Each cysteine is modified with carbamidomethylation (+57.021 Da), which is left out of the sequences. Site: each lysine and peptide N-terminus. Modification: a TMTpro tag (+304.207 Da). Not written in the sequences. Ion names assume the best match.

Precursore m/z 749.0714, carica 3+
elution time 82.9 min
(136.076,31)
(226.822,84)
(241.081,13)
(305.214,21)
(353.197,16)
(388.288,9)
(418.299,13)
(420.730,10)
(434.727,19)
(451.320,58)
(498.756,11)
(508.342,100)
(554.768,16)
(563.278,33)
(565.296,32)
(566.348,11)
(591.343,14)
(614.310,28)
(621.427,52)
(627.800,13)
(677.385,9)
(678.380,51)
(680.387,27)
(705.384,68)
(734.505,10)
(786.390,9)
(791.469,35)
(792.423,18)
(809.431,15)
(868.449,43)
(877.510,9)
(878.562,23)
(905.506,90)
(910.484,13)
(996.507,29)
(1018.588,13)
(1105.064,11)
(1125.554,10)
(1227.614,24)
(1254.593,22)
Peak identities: 451.320 is y(1)+, 566.348 is y(2)+, 680.387 is y(3)+, 809.431 is y(4)+, 910.484 is y(5)+, 1227.614 is y(8)+, 614.310 is y(8)++, 565.296 is b(2)+, 678.380 is b(3)+, 791.469 is b(4)+, 905.506 is b(5)+, 1018.588 is b(6)+, 877.510 is a(5)+, 136.076 is imm(Y), 305.214 is intact tag
Leading candidate: MEILNIPGYTENDK
Match confidence: very strong, 99%
Also possible: n/a
Elemental formula: C87[13C]14H163N19[15N]4O31S | Monoisotopic mass: 2244.1957 Da | Precursor error: -1.5 ppm | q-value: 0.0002 | From protein: Lon protease 2 (lon2, Q6MGP8) | Position in protein: 491-504 | Neutral mass: 2244.192 Da

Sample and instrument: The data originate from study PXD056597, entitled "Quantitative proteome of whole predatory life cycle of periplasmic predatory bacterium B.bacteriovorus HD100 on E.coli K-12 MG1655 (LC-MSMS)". Sample organism: Bdellovibrio bacteriovorus HD100. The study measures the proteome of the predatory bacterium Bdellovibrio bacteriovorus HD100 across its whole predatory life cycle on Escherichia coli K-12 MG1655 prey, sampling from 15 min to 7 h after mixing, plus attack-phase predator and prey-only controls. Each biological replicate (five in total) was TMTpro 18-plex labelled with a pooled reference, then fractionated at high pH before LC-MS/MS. Sample conditions: strain: HD100 and K-12 MG1655; material: cell pellet; genotype: wild type; medium: Ca/HEPES buffer. Proteolysis was carried out with trypsin. Measured on Orbitrap Fusion Lumos.